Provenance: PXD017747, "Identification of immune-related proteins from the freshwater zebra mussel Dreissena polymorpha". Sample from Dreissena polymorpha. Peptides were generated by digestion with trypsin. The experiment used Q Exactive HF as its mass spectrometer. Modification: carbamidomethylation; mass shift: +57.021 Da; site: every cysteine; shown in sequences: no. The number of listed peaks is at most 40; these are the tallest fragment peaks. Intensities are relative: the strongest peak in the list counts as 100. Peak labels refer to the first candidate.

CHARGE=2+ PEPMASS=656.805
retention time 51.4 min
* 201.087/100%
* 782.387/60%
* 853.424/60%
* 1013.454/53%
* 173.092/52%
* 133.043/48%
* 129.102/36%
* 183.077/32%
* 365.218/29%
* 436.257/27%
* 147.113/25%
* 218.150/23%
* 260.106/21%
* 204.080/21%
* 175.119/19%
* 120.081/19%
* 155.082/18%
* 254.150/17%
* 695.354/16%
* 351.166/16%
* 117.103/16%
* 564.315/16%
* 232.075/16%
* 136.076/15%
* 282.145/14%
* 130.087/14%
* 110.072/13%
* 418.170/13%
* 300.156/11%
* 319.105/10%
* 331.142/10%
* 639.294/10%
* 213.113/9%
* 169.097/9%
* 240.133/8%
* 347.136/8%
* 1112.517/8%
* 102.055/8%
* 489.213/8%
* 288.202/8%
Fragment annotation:
- y(1) +K, 147.113
- y(2) +A, 218.150
- y(3) +F, 365.218
- y(4) +A, 436.257
- y(5) +Q, 564.315
- y(6) +M, 695.354
- y(7) +S, 782.387
- y(8) +A, 853.424
- y(9) +C, 1013.454
- y(10) +V, 1112.517
- b(2) +EA, 201.087
- b(3) +V, 300.156
- y(1)-H2O, 129.102
- y(1)-NH3, 130.087
- b(2)-H2O, 183.077
- b(3)-H2O, 282.145
- a(1), 102.055
- a(2), 173.092
- int. CA-CO, 204.080
- int. CA, 232.075
- int. VC, 260.106
- int. CAS, 319.105
- int. AVC, 331.142
- int. SMQ, 347.136
- imm F, 120.081
- imm C(cam), 133.043
Putative peptide: EAVCASMQAFAK
Est. probability: 0.99
Not ruled out: none
Mods: only the fixed ones | Chemical formula: C55H89N15O18S2 | Calculated mass: 1311.5951 Da | Bond coverage: 10 of 11 | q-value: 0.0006 | Protein: C1q domain-containing protein (DPMN_144285, A0A9D4GEL6) | Location: 82-93 | Observed mass: 1311.595 Da | Termini: one end was not made by the enzyme